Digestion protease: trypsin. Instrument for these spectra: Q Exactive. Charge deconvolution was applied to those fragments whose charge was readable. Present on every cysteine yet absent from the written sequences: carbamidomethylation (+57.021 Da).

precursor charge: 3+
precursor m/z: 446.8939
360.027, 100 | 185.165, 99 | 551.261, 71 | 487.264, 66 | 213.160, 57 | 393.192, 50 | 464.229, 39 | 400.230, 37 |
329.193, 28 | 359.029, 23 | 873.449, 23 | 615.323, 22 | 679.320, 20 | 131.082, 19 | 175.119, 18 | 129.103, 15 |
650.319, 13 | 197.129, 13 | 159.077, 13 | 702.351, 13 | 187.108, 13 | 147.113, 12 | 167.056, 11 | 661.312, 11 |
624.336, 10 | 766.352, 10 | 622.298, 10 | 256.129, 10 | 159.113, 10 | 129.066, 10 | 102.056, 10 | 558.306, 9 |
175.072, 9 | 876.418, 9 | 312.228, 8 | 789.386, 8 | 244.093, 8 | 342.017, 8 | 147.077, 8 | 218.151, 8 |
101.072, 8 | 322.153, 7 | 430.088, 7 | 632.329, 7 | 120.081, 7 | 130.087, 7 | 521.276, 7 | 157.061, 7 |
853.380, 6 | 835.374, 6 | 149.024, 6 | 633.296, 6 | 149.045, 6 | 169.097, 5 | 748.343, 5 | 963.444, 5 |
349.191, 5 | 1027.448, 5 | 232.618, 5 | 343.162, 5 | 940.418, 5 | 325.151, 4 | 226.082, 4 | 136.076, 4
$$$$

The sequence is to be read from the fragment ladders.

Precursor record: m/z 446.8939 | charge 3+ | neutral mass 1337.660 Da.

The y series goes from the C-terminus, and its starting value is water plus a proton (19.018):
y1 175.119: +156.101 = R
y2 322.153: +147.034 = M(+15.99)
y3 393.192: +71.039 = A
y4 464.229: +71.037 = A
y5 551.261: +87.032 = S
y6 622.298: +71.037 = A
y7 679.320: +57.022 = G
y8 766.352: +87.032 = S
y9 853.380: +87.028 = S
y10 940.418: +87.038 = S
y11 1027.448: +87.030 = S
Remainder from the last y ion to MH+: 311.22 = a stretch that the mass alone does not identify

b ions: N-terminus first, starting mass one proton (1.007):
b2 213.160: +212.153 = possibly L/I + V (order not shown)
b3 312.228: +99.068 = V

Together the steps give {212.153}VSSSSGASAAM(+15.99)R, with each open stretch written as its mass.

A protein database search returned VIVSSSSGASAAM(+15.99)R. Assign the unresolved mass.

Gap 212.153 -> VI (212.152)
The whole peptide comes to 1337.661 Da, against 1337.660 measured.

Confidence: high
Identified fragments:
175.119 → y(1)
322.153 → y(2)
393.192 → y(3)
464.229 → y(4)
232.618 → y(4)++
551.261 → y(5)
622.298 → y(6)
679.320 → y(7)
766.352 → y(8)
853.380 → y(9)
940.418 → y(10)
1027.448 → y(11)
213.160 → b(2)
312.228 → b(3)
329.193 → y(3)-CH4SO
400.230 → y(4)-CH4SO
487.264 → y(5)-CH4SO
615.323 → y(7)-CH4SO
661.312 → y(7)-H2O
702.351 → y(8)-CH4SO
748.343 → y(8)-H2O
789.386 → y(9)-CH4SO
835.374 → y(9)-H2O
876.418 → y(10)-CH4SO
963.444 → y(11)-CH4SO
185.165 → a(2)
101.072 → internal-GA-CO
129.066 → internal-GA
131.082 → internal-AS-CO
147.077 → internal-SS-CO
157.061 → internal-SS-H2O
159.077 → internal-AS
159.113 → internal-VS-CO
169.097 → internal-VS-H2O
175.072 → internal-SS
187.108 → internal-VS